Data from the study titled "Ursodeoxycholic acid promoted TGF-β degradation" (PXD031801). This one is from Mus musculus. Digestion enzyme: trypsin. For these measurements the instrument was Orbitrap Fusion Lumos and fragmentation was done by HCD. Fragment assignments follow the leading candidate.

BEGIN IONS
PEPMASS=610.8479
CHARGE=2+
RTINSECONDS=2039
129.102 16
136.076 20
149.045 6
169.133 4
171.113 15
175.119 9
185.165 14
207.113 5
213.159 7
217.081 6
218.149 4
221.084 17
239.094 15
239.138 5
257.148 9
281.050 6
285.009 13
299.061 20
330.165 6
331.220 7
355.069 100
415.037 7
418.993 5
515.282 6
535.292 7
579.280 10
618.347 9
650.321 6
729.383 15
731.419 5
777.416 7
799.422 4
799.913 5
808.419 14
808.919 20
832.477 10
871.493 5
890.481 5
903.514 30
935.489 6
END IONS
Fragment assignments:
129.102,y1-H2O+
218.149,y2+
330.165,y3-NH3+
618.347,y6+
731.419,y7+
832.477,y8+
903.514,y9+
Interpretation: (ac)-FKATISALEAK
Certainty: 35%
Measured neutral mass: 1219.681 Da